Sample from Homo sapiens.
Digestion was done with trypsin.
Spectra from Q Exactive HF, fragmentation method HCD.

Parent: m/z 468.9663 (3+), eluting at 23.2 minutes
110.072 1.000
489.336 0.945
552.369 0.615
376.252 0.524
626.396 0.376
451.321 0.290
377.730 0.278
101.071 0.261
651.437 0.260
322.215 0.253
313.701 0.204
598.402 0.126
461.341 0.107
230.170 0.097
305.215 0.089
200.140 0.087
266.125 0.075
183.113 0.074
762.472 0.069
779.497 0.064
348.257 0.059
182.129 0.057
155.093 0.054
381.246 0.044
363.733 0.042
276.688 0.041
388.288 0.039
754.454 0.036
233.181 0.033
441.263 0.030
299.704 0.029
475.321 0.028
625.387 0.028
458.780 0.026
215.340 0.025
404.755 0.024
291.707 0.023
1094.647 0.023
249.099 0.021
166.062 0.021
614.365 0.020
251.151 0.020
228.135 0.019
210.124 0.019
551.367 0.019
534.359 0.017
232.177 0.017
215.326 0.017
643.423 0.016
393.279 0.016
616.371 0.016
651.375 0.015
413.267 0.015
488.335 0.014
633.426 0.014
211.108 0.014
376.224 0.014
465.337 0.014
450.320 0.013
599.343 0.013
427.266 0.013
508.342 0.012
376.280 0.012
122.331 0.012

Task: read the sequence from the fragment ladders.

Precursor at m/z 468.9663 and 3+, hence neutral mass 1403.877 Da.

Beginning at water plus a proton (19.018), read the y ions from the C-terminus:
y1 451.321: +432.303 = K(+304.21)
y2 552.369: +101.048 = T
y3 651.437: +99.068 = V
y4 779.497: +128.060 = Q
Last y ion to MH+: 625.39 = an unresolved gap

With a proton (1.007) as the starting point, the b ladder from the N-terminus reads:
b1 376.252: +375.245 = A with the terminal +304.21
b2 489.336: +113.084 = L/I
b3 626.396: +137.060 = H
b4 754.454: +128.058 = Q
Beyond the last b ion, up to the whole peptide (MH+, less water): 632.42 = an unresolved gap

The match is the peptide [TMTpro]-AIHQVTK[TMTpro]. Its calculated mass is 1403.875 Da. Telling L from I takes more than these masses.

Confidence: very strong
Assigned peaks:
- 110.07: imm H
- 489.34: b2
- 552.37: y2
- 376.25: b1
- 626.40: b3
- 451.32: y1
- 377.73: b4++
- 101.07: imm Q
- 651.44: y3
- 313.70: b3++
- 598.40: a3
- 461.34: a2
- 305.22: cleaved tag
- 200.14: int QV-CO
- 266.13: int HQ
- 762.47: y4-NH3
- 779.50: y4
- 348.26: a1
- 381.25: y4-H2O++
- 276.69: y2++
- 754.45: b4
- 458.78: y5++
- 251.15: int IH
- 228.14: int QV
- 534.36: y2-H2O
- 633.43: y3-H2O
- 427.27: b5++